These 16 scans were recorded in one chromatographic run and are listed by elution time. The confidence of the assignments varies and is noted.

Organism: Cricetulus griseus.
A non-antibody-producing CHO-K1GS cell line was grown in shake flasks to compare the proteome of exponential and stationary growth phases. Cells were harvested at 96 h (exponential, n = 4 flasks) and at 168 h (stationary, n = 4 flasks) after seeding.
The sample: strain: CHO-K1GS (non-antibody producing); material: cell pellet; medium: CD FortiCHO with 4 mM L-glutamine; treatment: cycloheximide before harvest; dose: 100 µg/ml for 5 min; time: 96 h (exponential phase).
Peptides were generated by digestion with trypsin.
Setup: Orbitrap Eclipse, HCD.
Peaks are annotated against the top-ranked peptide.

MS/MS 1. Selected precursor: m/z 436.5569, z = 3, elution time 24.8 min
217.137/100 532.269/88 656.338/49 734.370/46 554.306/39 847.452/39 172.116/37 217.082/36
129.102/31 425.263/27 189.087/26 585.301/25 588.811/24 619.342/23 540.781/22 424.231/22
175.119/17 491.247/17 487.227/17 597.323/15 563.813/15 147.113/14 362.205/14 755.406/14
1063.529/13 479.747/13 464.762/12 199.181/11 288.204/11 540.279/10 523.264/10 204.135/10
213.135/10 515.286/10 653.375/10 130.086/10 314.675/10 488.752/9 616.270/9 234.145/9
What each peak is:
ion	m/z
a2	217.137
y10²⁺	532.269
y7	734.370
y8	847.452
int. SE	217.082
y1-H2O	129.102
int. SE-CO	189.087
y11²⁺	588.811
y6	619.342
y8²⁺	424.231
y5	491.247
y1	147.113
y4	362.205
y10	1063.529
y9-H2O²⁺	479.747
y10-H2O²⁺	523.264
y2	204.135
y1-NH3	130.086
y9²⁺	488.752
First choice: MISEIDKEGTGK
Reliability: 99%
Runners-up: -
Modified residues: none
Error: +3.8 ppm
Share of listed intensity explained: 59%
Probably co-isolated: AIRDEAVEHIR/3 at m/z 436.91, with y1 175.119, y2 288.204, y3 425.263, y4 554.306, b5 585.301, y5 653.375, b6 656.338, b7 755.406

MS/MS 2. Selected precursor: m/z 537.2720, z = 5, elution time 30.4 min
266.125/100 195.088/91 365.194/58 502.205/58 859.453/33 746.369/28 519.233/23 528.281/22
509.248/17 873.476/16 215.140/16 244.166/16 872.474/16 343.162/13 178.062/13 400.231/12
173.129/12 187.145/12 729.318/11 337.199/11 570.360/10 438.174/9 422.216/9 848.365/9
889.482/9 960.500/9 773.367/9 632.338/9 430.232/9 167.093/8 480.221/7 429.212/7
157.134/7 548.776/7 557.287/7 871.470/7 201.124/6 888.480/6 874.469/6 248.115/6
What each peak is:
ion	m/z
b10²⁺	528.281
a2	215.140
y3	400.231
y9-NH3²⁺	548.776
y9²⁺	557.287
First choice: IEPHHTAVLGEGDNVQVENKDPQR
Reliability: 60%
Runners-up: -

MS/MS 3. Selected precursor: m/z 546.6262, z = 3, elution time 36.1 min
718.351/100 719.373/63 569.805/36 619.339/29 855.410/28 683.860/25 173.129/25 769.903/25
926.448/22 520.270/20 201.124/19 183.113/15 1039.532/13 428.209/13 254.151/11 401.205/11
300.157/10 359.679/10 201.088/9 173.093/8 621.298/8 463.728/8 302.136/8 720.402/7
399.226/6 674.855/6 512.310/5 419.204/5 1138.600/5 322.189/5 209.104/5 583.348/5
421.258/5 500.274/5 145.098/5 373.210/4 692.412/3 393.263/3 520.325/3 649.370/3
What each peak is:
ion	m/z
y8	718.351
y15²⁺	719.373
y12²⁺	569.805
y13²⁺	619.339
y9	855.410
y14²⁺	683.860
a2	173.129
y16²⁺	769.903
y10	926.448
y11²⁺	520.270
b2	201.124
b2-H2O	183.113
y11	1039.532
y9²⁺	428.209
b3-H2O	254.151
b4	401.205
int. AEV	300.157
y8²⁺	359.679
int. AE	201.088
int. TA	173.093
y7	621.298
y10²⁺	463.728
int. TAE	302.136
int. AEVV	399.226
y14-H2O²⁺	674.855
y9-H2O²⁺	419.204
y12	1138.600
int. LAH	322.189
int. AH	209.104
int. VLAH	421.258
b5	500.274
int. TA-CO	145.098
a4	373.210
First choice: VTAEVVLAHPGGGSTSR
Reliability: 99%
Runners-up: -
Modified residues: none
Error: +2.1 ppm
Share of listed intensity explained: 95%
Source protein: Dolichyl-diphosphooligosaccharide--protein glycosyltransferase subunit 1 (Rpn1, G3HID0)

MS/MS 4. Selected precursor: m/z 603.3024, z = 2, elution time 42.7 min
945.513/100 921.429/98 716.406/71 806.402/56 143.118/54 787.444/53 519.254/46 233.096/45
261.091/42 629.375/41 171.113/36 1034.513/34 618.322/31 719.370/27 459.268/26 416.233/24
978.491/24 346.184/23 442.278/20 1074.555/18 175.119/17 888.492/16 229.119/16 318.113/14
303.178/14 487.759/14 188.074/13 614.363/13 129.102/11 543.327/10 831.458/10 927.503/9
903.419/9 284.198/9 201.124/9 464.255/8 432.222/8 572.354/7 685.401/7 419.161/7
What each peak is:
ion	m/z
y10	945.513
y7	716.406
y8	787.444
a2	233.096
b2	261.091
y6	629.375
y4	459.268
y3	346.184
y11	1074.555
y1	175.119
y9	888.492
b3	318.113
y10-H2O	927.503
y10-H2O²⁺	464.255
y5	572.354
b4	419.161
First choice: MEGTASGILGNR
Reliability: 99%
Runners-up: -
Modified residues: none
Error: +2.7 ppm
Share of listed intensity explained: 46%
Source protein: Zinc finger CCCH type, antiviral 1 (Zc3hav1, G3HH79)
Probably co-isolated: GIIDSTVSEQR/2 at m/z 602.81, with b2 171.113, b3 284.198, y2 303.178, y3 432.222, y4 519.254, y5 618.322, y6 719.370, y7 806.402, y8 921.429, y9 1034.513

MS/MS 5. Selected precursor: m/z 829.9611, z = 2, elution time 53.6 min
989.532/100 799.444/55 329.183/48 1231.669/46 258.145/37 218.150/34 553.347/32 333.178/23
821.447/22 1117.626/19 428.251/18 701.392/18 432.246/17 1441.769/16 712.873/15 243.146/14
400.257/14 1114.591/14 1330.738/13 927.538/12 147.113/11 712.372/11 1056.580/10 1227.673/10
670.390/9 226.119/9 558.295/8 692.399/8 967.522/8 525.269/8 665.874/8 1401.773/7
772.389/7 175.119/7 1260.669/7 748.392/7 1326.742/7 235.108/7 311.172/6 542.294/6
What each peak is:
ion	m/z
y9	989.532
b4	329.183
y11	1231.669
b3	258.145
y2	218.150
y3	333.178
y7	821.447
y10	1117.626
b5	428.251
y13²⁺	701.392
y4	432.246
b14	1441.769
b14-NH3²⁺	712.873
int. NK	243.146
a5	400.257
b11	1114.591
y12	1330.738
y1	147.113
b12	1227.673
b7	670.390
int. PAEFI	558.295
y6	692.399
b10	967.522
b6-NH3	525.269
y12²⁺	665.874
y13	1401.773
b15-NH3²⁺	748.392
b13	1326.742
b4-H2O	311.172
b6	542.294
First choice: TGVAVNKPAEFIVDAK
Reliability: 99%
Runners-up: -
Modified residues: none
Error: +2.2 ppm
Share of listed intensity explained: 78%

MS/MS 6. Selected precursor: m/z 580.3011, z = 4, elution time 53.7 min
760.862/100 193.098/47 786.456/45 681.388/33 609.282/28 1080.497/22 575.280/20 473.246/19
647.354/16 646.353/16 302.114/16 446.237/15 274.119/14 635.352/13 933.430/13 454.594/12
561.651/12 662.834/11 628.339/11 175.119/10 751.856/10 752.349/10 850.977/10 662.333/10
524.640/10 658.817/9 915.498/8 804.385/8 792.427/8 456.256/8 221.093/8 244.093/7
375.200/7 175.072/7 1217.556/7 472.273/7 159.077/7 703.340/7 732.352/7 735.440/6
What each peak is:
ion	m/z
y14²⁺	786.456
y12²⁺	681.388
y12³⁺	454.594
y1	175.119
y15²⁺	850.977
y14³⁺	524.640
y16²⁺	915.498
b2	175.072
First choice: SSADQEEPLPHELRPSAVLSR
Reliability: 90%
Runners-up: -
Modified residues: none
Error: +3.9 ppm
Share of listed intensity explained: 22%
Source protein: Germinal-center associated nuclear protein (Mcm3ap, G3H8X9)
Probably co-isolated: GYGFVHFETQEAAER/3 at m/z 580.94, with b2 221.093, y3 375.200, y4 446.237, y5 575.280, y6 703.340, y7 804.385, y8 933.430, y9 1080.497, y10 1217.556

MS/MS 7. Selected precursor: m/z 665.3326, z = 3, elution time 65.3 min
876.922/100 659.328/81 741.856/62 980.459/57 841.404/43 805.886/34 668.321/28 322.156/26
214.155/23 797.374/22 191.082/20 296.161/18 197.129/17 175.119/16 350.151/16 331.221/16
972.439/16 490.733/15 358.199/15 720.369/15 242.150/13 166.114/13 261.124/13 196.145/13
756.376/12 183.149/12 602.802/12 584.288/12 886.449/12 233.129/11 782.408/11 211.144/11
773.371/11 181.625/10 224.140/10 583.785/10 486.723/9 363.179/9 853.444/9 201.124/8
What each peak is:
ion	m/z
y15²⁺	876.922
parent-H2O³⁺	659.328
y12²⁺	741.856
y14²⁺	841.404
y13²⁺	805.886
y11²⁺	668.321
a2	214.155
y13-NH3²⁺	797.374
b3-NH3	296.161
y1	175.119
y2	331.221
b2	242.150
y2²⁺	166.114
y10²⁺	602.802
b7-NH3	773.371
b2-H2O	224.140
int. SL	201.124
First choice: QLAAQFMNVSLSEEDRR
Reliability: 99%
Runners-up: -
Modified residues: none
Error: +3.6 ppm
Share of listed intensity explained: 59%

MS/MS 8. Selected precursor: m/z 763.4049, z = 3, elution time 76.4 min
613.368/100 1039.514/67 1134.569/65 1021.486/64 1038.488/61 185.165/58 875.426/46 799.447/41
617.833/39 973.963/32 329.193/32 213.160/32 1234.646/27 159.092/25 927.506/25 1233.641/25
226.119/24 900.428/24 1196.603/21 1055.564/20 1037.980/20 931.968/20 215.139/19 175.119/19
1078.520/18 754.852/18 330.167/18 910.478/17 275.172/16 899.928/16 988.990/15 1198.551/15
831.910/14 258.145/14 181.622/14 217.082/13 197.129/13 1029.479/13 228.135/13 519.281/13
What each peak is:
ion	m/z
y5	613.368
b10	1134.569
b9	1021.486
int. LV-CO	185.165
y6	799.447
int. LV	213.160
b11 M+1	1234.646
immonium W	159.092
y7	927.506
b11	1233.641
int. PQ	226.119
y8	1055.564
int. IT	215.139
y7-NH3	910.478
y2	275.172
y2-NH3	258.145
int. TD	217.082
int. IT-H2O	197.129
int. VQ	228.135
First choice: KITFTDEGELVQQWPQIQK
Reliability: 90%
Runners-up: -
Modified residues: none
Error: +3.5 ppm
Share of listed intensity explained: 53%

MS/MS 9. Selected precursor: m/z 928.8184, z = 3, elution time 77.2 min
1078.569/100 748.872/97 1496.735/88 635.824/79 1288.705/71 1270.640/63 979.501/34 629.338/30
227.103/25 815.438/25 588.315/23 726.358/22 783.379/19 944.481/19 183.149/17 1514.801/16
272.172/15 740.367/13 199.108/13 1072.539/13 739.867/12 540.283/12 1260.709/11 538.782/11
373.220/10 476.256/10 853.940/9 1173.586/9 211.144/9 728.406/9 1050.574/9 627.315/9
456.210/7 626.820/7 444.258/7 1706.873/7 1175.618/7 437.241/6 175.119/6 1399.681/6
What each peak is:
ion	m/z
b10	1078.569
y14²⁺	748.872
y14	1496.735
y12²⁺	635.824
b12	1288.705
y12	1270.640
b9	979.501
y6	629.338
int. PE	227.103
y8	815.438
b11²⁺	588.315
b6	726.358
b7	783.379
y9	944.481
int. PI-CO	183.149
b14	1514.801
y2	272.172
y14-H2O²⁺ M+1	740.367
int. PT	199.108
y10	1072.539
y14-H2O²⁺	739.867
b5	540.283
a12	1260.709
y3	373.220
y16²⁺	853.940
y11	1173.586
int. PI	211.144
y7	728.406
a10	1050.574
y12-NH3²⁺	627.315
int. EPTQ	456.210
y12-H2O²⁺	626.820
y4	444.258
y16	1706.873
b11	1175.618
int. PIPE	437.241
y1	175.119
y13	1399.681
First choice: STLTHWGPVVPIPEPTQESVGQATPR
Reliability: 99%
Runners-up: -
Modified residues: none
Error: +3.3 ppm
Share of listed intensity explained: 98%
Source protein: Nucleolar pre-ribosomal-associated protein 1 isoform X2 (Urb1, A0A9J7GZC6)

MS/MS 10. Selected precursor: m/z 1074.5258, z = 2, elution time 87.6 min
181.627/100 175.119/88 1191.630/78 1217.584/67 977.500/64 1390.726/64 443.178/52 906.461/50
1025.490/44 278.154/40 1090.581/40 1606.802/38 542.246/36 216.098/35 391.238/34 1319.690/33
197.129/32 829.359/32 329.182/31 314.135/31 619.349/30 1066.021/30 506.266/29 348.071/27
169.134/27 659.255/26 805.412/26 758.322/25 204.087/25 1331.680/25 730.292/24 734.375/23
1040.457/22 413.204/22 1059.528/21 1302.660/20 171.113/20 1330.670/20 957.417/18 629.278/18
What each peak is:
ion	m/z
y11	1191.630
y9	977.500
y13	1390.726
int. PTDE	443.178
y8	906.461
y2	278.154
y10	1090.581
y15	1606.802
b5	542.246
y3	391.238
y12	1319.690
b2	197.129
b8	829.359
int. PTD	314.135
y5	619.349
y4	506.266
a2	169.134
int. PTDESE	659.255
y7	805.412
b7	758.322
y6	734.375
b10-H2O	1040.457
b4	413.204
y12-NH3	1302.660
b9	957.417
b6	629.278
First choice: VPTDESEAQTLATADLDLMK
Reliability: 99%
Runners-up: -
Modified residues: none
Error: +3.1 ppm
Share of listed intensity explained: 62%
Source protein: Anion exchange protein (Slc4a2, G3HB68)

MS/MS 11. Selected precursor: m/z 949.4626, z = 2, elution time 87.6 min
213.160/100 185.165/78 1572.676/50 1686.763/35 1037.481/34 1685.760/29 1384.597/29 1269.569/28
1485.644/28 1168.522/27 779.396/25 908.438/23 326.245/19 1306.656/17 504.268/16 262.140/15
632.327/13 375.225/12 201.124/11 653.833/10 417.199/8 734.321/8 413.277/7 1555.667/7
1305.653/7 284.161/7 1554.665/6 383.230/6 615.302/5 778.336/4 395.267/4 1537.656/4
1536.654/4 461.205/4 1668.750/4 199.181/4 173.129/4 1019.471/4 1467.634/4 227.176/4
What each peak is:
ion	m/z
b2	213.160
a2	185.165
y13	1572.676
y14 M+1	1686.763
y8	1037.481
y14	1685.760
y11	1384.597
y10	1269.569
y12	1485.644
y9	1168.522
y6	779.396
y7	908.438
b3	326.245
y4	504.268
y2	262.140
y5	632.327
y3	375.225
int. LS	201.124
int. LSTD	417.199
y12-H2O²⁺	734.321
b4	413.277
y13-H2O M+1	1555.667
y13-H2O	1554.665
y5-NH3	615.302
y13-NH3²⁺	778.336
b4-H2O	395.267
int. IL-CO	199.181
int. LS-CO	173.129
y8-H2O	1019.471
y12-H2O	1467.634
int. IL	227.176
First choice: VILSTDTMEEFQELDK
Reliability: 99%
Runners-up: -
Modified residues: none
Error: +4.2 ppm
Share of listed intensity explained: 91%
Source protein: Mitochondrial nucleoid factor 1 (LOC100773172, G3I6V1)

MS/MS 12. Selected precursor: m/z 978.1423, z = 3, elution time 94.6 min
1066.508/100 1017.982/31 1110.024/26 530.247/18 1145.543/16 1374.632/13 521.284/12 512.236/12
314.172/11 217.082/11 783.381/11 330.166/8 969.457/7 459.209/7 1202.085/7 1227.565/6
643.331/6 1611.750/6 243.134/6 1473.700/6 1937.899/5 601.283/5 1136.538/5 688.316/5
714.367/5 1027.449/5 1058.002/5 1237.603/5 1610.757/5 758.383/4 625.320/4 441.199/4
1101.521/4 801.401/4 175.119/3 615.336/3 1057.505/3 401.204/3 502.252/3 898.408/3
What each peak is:
ion	m/z
y18²⁺	1066.508
y17²⁺	1017.982
y19²⁺	1110.024
b5	530.247
y20²⁺	1145.543
y11	1374.632
y4	521.284
b5-H2O	512.236
int. LEA	314.172
b2	217.082
y6	783.381
b3	330.166
y16²⁺	969.457
b4	459.209
y21²⁺	1202.085
y10	1227.565
b6	643.331
y13 M+1	1611.750
int. EL	243.134
y12	1473.700
y16	1937.899
y20-H2O²⁺	1136.538
b7	714.367
y8	1027.449
y18-NH3²⁺	1058.002
y22²⁺	1237.603
y13	1610.757
b6-H2O	625.320
b4-H2O	441.199
y19-NH3²⁺	1101.521
b8	801.401
y1	175.119
a6	615.336
y18-H2O²⁺	1057.505
a5	502.252
y7	898.408
First choice: SELEAIASPPPETHVFTVEDFDAFQR
Reliability: 99%
Runners-up: -
Modified residues: none
Error: +4.2 ppm
Share of listed intensity explained: 96%

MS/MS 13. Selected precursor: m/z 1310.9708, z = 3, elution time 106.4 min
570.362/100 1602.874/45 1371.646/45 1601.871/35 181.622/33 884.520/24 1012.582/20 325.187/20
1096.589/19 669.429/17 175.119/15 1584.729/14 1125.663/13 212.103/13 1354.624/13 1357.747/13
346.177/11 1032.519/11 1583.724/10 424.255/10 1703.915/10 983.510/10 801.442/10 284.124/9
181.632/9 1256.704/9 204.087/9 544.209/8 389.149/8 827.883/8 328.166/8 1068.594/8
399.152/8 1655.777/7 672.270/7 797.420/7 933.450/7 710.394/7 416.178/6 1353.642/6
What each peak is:
ion	m/z
y5	570.362
y14 M+1	1602.874
b11	1371.646
y14	1601.871
y8	884.520
y9	1012.582
int. PVQ	325.187
b9	1096.589
y6	669.429
b13 M+1	1584.729
y10	1125.663
b2-H2O	212.103
b11-NH3	1354.624
y12	1357.747
int. TPF	346.177
b13	1583.724
int. VPNI	424.255
b8	983.510
y14²⁺	801.442
int. PDA	284.124
y11	1256.704
int. PDAME	544.209
int. LC[+57.0215]D	389.149
b14²⁺	827.883
int. TPF-H2O	328.166
a9	1068.594
int. DPDA	399.152
int. PDAMEQ	672.270
b7	797.420
b6	710.394
int. QGET	416.178
b11-H2O	1353.642
First choice: QTRPVQSWLC[+57.0215]DPDAMEQGETPFTMLQSQVPNIVK
Reliability: 90%
Runners-up: -
Modified residues: carbamidomethylation on C10
Error: +4.0 ppm
Share of listed intensity explained: 84%

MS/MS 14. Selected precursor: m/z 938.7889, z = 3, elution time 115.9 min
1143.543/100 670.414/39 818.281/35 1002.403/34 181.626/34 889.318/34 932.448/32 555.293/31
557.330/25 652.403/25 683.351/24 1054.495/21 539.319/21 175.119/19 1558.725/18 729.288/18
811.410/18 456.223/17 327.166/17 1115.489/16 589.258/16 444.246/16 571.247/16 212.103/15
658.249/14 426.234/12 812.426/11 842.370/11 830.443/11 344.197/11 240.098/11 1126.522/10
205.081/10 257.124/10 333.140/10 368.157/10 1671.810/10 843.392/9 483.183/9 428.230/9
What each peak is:
ion	m/z
y10	1143.543
b7	670.414
y8	932.448
int. PNPFV	555.293
b6	557.330
b7-H2O	652.403
int. PNPFVQ	683.351
b6-H2O	539.319
b15	1558.725
int. PNPF	456.223
b4-H2O	327.166
y5	589.258
b5	444.246
y5-H2O	571.247
int. PN	212.103
int. PQDGME	658.249
b5-H2O	426.234
b8	830.443
int. PFV	344.197
y10-NH3	1126.522
y2	205.081
int. QQ	257.124
y3	333.140
b16	1671.810
First choice: GTSVVLIC[+57.0215]PQDGMEAIPNPFVQQQDA
Reliability: 90%
Runners-up: -
Modified residues: carbamidomethylation on C8
Error: +3.0 ppm
Share of listed intensity explained: 63%
Source protein: U6 snRNA-associated Sm-like protein LSm7 (Lsm7, G3HFB8)

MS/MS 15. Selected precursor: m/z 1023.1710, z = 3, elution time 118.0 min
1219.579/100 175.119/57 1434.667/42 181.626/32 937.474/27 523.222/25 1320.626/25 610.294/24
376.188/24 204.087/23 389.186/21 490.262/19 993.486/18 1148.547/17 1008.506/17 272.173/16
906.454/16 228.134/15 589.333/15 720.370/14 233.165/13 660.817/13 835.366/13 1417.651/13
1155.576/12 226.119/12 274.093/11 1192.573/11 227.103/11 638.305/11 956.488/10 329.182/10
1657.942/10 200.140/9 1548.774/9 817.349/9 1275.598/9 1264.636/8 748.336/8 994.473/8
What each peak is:
ion	m/z
y10	1219.579
y1	175.119
y12	1434.667
b4	523.222
y11	1320.626
y10²⁺	610.294
b3	376.188
y4	490.262
y8	993.486
y7	906.454
int. LN	228.134
y5	589.333
y6	720.370
a2	233.165
y11²⁺	660.817
b7	835.366
y12-NH3	1417.651
int. PQ	226.119
b10	1192.573
int. PE	227.103
int. TLN	329.182
int. LN-CO	200.140
b7-H2O	817.349
y22-NH3²⁺	1264.636
b6	748.336
First choice: FLDM[+15.9949]PQSPLFTLNLNTPESWMVESVR
Reliability: 99%
Runners-up: -
Modified residues: oxidation on M4
Error: +2.6 ppm
Share of listed intensity explained: 69%

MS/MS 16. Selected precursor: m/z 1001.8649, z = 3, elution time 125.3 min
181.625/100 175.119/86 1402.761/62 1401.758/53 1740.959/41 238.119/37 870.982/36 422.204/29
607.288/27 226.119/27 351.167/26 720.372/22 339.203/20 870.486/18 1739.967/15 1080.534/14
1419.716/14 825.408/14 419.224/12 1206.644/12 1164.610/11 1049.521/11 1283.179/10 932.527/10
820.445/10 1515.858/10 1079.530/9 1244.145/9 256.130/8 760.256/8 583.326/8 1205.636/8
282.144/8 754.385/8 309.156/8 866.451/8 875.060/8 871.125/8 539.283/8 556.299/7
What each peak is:
ion	m/z
y14 M+1	1402.761
y14	1401.758
int. APS-H2O	238.119
y17²⁺ M+1	870.982
b5-H2O	422.204
y7	607.288
int. GAP	226.119
b4-H2O	351.167
y8	720.372
int. PQL	339.203
y17²⁺	870.486
y17	1739.967
y5	419.224
y12 M+1	1206.644
b11	1049.521
y10	932.527
int. APS	256.130
int. PVC[+57.0215]LL	583.326
y12	1205.636
b3	282.144
int. PAELQ	539.283
First choice: [+42.0106]-AAPSAPAELQASGAPQLPVC[+57.0215]LLVLGMAGSGK
Reliability: 90%
Runners-up: -
Modified residues: acetylation on the N-terminus and carbamidomethylation on C20
Error: +5.3 ppm
Share of listed intensity explained: 54%
Source protein: GPN-loop GTPase (Gpn1, G3GW97)